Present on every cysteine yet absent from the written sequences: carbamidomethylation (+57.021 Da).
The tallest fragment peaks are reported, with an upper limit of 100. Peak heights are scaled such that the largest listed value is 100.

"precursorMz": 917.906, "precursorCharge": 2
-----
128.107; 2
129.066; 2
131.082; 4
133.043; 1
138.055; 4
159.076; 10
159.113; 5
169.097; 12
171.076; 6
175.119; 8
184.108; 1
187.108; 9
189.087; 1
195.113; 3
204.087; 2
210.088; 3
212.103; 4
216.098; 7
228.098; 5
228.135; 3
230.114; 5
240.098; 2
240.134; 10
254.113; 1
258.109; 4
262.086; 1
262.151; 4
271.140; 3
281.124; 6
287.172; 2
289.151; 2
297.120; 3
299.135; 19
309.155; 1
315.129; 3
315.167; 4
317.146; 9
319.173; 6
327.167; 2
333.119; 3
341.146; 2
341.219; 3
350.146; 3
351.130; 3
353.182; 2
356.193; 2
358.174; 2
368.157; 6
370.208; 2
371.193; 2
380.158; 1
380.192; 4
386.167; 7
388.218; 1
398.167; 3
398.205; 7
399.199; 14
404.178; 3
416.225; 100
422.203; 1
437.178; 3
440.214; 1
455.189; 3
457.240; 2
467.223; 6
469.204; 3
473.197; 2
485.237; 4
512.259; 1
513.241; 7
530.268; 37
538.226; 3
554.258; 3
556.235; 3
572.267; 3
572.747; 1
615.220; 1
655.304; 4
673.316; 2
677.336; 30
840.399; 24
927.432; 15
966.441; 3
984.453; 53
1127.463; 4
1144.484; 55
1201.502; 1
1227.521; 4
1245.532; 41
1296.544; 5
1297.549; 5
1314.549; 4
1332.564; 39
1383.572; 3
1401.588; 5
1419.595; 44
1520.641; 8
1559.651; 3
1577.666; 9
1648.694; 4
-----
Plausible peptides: {"VSAGTSSTCGSYFNPGSR": "99%"}
Mods: only the fixed ones; Share of listed intensity explained: 79%; Backbone bonds with an ion: 15 of 17; Precursor neutral mass: 1833.797 Da; Termini: one end was not made by the enzyme
Peaks accounted for: [(129.07, "int AG"), (131.08, "int SA-CO"), (133.04, "immonium C(cam)"), (159.08, "int SA"), (159.11, "a2"), (169.10, "b2-H2O"), (171.08, "int TS-H2O"), (175.12, "y1"), (184.11, "int NP-CO"), (187.11, "b2"), (189.09, "int TS"), (212.10, "int NP"), (216.10, "int SAG"), (230.11, "int AGT"), (240.13, "b3-H2O"), (262.09, "int TC"), (262.15, "y2"), (287.17, "a4"), (315.17, "b4"), (317.15, "int SAGT"), (319.17, "y3"), (398.21, "b5-H2O"), (399.20, "y4-NH3"), (416.23, "y4"), (455.19, "int GSYF"), (485.24, "b6-H2O"), (512.26, "y5-H2O"), (513.24, "y5-NH3"), (530.27, "y5"), (572.27, "b7-H2O"), (572.75, "y10(2+)"), (673.32, "b8-H2O"), (677.34, "y6"), (840.40, "y7"), (927.43, "y8"), (966.44, "y9-H2O"), (984.45, "y9"), (1127.46, "y10-NH3"), (1144.48, "y10"), (1227.52, "y11-H2O"), (1245.53, "y11"), (1314.55, "y12-H2O"), (1332.56, "y12"), (1419.60, "b14"), (1520.64, "y14"), (1559.65, "y15-H2O"), (1577.67, "y15"), (1648.69, "y16")]

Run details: The sample comes from Homo sapiens. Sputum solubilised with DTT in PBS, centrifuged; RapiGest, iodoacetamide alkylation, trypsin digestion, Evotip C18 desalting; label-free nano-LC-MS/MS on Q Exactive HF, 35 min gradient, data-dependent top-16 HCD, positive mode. Recorded for this sample: material: sputum. Digestion enzyme: trypsin. Instrument | Q Exactive HF.